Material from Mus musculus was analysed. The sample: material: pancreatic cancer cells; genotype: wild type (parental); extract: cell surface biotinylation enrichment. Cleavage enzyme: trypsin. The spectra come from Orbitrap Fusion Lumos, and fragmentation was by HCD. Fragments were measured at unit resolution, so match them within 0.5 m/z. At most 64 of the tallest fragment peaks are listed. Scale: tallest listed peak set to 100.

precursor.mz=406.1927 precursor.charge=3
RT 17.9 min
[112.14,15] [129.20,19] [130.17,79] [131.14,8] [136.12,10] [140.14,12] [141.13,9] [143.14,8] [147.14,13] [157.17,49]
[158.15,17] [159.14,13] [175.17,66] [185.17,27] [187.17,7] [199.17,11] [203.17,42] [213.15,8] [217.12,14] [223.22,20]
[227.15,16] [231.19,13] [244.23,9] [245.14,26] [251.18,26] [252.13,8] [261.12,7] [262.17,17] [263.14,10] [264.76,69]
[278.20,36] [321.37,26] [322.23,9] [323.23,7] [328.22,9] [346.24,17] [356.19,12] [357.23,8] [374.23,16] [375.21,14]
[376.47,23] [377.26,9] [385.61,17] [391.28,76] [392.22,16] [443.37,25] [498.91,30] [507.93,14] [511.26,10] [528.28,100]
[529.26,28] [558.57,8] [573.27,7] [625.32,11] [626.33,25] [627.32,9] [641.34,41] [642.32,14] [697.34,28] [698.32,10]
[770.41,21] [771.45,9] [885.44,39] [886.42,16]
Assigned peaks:
175.17,y1 +R
278.20,y2 +C
391.28,y3 +I
528.28,y4 +H
264.76,y4++
641.34,y5 +L
321.37,y5++
770.41,y6 +E
885.44,y7 +D
443.37,y7++
507.93,y8++ +E
558.57,y9++ +T
203.17,b2 +TT
157.17,y1-H2O
261.12,y2-NH3
374.23,y3-NH3
511.26,y4-NH3
392.22,y3 M+1
529.26,y4 M+1
642.32,y5 M+1
771.45,y6 M+1
886.42,y7 M+1
Candidate peptides:
- TTEDELHICR - secure
Modified residues: none; Calculated monoisotopic mass: 1215.5554 Da; Precursor mass error: +0.7 ppm; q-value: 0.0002; Source protein: Low-density lipoprotein receptor (Ldlr, P35951); Protein positions: 833-842; Species: Mus musculus; Precursor neutral mass: 1215.556 Da; Order taken from the database: none